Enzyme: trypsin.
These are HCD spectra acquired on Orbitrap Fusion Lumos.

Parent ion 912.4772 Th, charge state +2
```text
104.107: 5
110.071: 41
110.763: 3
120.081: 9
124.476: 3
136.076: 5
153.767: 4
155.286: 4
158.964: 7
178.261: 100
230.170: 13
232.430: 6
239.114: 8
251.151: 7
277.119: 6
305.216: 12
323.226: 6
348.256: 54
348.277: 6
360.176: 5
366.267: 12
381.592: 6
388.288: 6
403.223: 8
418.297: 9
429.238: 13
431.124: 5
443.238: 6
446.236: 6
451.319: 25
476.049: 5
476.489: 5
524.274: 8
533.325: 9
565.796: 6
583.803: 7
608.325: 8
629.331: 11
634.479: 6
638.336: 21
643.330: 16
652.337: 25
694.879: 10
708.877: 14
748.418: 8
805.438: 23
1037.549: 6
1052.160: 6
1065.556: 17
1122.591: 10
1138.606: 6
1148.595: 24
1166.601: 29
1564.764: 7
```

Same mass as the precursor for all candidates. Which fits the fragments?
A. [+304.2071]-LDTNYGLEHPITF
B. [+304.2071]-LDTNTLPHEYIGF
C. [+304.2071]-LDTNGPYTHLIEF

The answer is [+304.2071]-LDTNGPYTHLIEF, option C. Matched b and y ions per candidate: 3 for A, 3 for B and 8 for C.

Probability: 99%
Marked peaks:
- b1, 418.297
- b2, 533.325
- b4, 748.418
- b5, 805.438
- b7, 1065.556
- b8, 1166.601
- b9^2, 652.337
- b10^2, 708.877
- y2-H2O, 277.119
- b8-H2O, 1148.595
- b9-H2O^2, 643.330
- a8, 1138.606
- imm(H), 110.071
- imm(F), 120.081
- imm(Y), 136.076
- whole tag, 305.216